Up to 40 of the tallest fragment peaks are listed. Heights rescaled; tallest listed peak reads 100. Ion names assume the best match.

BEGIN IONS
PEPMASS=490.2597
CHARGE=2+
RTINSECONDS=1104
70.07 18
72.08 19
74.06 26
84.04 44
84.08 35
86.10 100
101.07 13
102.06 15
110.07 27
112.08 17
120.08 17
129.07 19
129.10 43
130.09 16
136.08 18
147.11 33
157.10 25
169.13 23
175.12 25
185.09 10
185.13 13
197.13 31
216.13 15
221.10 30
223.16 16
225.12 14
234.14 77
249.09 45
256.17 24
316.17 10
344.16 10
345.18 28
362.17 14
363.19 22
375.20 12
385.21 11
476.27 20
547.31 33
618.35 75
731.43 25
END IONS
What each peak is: y1 +K = 147.11 | y2 +S = 234.14 | y3 +E = 363.19 | y4 +L = 476.27 | y5 +A = 547.31 | y6 +A = 618.35 | y7 +I = 731.43 | b2 +M(ox)T = 249.09 | b3 +I = 362.17 | y1-H2O = 129.10 | y1-NH3 = 130.09 | y2-H2O = 216.13 | y3-H2O = 345.18 | b2-CH4SO = 185.09 | b3-H2O = 344.16 | a2 = 221.10 | internal IA = 185.13 | internal IAA = 256.17 | internal AALE = 385.21 | T immonium = 74.06 | E-H2O immonium = 84.04 | K-NH3 immonium = 84.08 | L/I immonium = 86.10 | E immonium = 102.06
Top candidate: M(ox)TIAALESK (prob. 99%)
Mods: oxidation on M1 | Monoisotopic mass: 978.5056 Da | Precursor error: -0.8 ppm | Explained intensity: 72% | Bonds covered: 7 of 8 | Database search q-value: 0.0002 | Source protein: Myosin-14 (MYH14, Q7Z406) | Residues: 1831-1839 | Order not shown by the fragments: M1-T2

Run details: The sample was sourced from Homo sapiens. Digestion enzyme: trypsin. Fragment spectra were generated by HCD and measured on Q Exactive HF.